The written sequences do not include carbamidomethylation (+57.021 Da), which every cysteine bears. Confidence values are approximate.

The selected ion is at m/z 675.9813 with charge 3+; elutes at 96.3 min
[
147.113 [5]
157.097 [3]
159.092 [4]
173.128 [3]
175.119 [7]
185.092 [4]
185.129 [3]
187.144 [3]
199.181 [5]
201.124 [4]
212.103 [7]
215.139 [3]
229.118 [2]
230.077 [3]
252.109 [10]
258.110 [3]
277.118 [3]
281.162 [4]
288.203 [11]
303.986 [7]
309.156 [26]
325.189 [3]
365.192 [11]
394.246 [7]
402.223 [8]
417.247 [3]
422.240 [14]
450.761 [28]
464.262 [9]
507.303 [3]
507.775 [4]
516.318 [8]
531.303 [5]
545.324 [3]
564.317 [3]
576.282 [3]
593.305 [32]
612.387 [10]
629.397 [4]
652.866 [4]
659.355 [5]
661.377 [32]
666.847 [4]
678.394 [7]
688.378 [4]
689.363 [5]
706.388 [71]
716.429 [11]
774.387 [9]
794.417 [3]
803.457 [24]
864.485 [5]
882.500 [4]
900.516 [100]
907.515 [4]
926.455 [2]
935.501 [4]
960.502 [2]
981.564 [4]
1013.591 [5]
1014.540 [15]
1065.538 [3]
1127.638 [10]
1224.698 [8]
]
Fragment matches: 175.119 y1 | 288.203 y2 | 531.303 y4 | 659.355 y5 | 774.387 y6 | 159.092 W immonium
Proposed peptide: EM(ox)FEVTGLDDVDQGWLR - 90%
Modifications: oxidation on M2
Elemental formula: C88H132N22O31S
Error: +3.5 ppm
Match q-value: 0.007
From protein: Chitinase domain-containing protein 1 (CHID1, Q5EAB4)
Protein's organism: Bos taurus
Stretches of unproven order: E1-V11, G14-W15
Apparently also in the isolation window: NHLVEIPPNLPSSLVELR, charge 3, m/z 676.38; its peaks: 252.109 b2 | 365.192 b3 | 417.247 y3 | 464.262 b4 | 593.305 b5 | 629.397 y5 | 706.388 b6 | 716.429 y6 | 803.457 y7 | 900.516 y8 | 1013.591 y9 | 1014.540 b9 | 1127.638 y10 | 1224.698 y11

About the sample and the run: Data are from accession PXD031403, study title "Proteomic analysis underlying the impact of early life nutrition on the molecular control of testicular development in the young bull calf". Sample organism: Bos taurus. Sample conditions: material: testes parenchyma. Enzyme used for proteolysis: trypsin. Recorded with HCD fragmentation (instrument: Q Exactive).